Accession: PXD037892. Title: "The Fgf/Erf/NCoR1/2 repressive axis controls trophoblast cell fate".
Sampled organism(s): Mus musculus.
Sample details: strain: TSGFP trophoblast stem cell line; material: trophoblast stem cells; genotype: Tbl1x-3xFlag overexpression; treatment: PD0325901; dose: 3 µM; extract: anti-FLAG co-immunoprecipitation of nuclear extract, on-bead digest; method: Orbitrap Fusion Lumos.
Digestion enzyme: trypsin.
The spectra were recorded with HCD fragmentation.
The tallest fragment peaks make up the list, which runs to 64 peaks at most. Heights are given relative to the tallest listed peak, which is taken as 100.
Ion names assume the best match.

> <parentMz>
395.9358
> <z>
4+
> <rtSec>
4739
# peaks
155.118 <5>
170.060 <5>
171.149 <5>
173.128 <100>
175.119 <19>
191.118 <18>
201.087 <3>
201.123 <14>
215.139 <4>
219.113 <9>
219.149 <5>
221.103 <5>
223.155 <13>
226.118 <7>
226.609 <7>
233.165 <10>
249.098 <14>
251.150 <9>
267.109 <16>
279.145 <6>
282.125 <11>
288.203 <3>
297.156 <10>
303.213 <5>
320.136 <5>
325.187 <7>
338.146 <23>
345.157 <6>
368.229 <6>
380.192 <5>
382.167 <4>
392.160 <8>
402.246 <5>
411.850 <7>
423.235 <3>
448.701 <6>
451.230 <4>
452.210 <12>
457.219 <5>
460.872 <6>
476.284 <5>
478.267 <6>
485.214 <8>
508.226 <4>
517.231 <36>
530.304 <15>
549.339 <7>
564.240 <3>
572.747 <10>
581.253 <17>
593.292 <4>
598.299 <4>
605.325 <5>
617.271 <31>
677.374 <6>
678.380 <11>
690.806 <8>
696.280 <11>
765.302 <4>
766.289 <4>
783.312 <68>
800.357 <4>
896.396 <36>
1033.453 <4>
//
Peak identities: 173.128 a2 | 175.119 y1 | 191.118 int FA-CO | 201.087 int AE | 201.123 b2 | 219.113 int FA | 223.155 int HI-CO | 226.609 y3++ | 249.098 int EH-H2O | 251.150 int HI | 267.109 int EH | 282.125 y4-H2O++ | 303.213 y2 | 320.136 int AEH-H2O | 338.146 int AEH | 345.157 y8+++ | 380.192 int EHI | 392.160 y6++ | 411.850 y10+++ | 448.701 y7++ | 451.230 int AEHI | 452.210 y3 | 460.872 y11+++ | 485.214 int FAEH | 508.226 y8-H2O++ | 517.231 y8++ | 572.747 y9-H2O++ | 581.253 y4 | 617.271 y10++ | 690.806 y11++ | 696.280 y5 | 765.302 y6-H2O | 766.289 y6-NH3 | 783.312 y6 | 896.396 y7 | 1033.453 y8
Likeliest peptide: TVFAEHISDEC(mmts)KR - 99%
PTMs: methylthio (MMTS) blocking on C11 | Calculated mass: 1579.7123 Da | Precursor mass error: +1.1 ppm | Explained intensity: 77% | Cleavages seen: 10 of 12 | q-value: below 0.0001 | Protein: Large ribosomal subunit protein uL3 (Rpl3, P27659) | Position in protein: 104-116 | Neutral mass: 1579.714 Da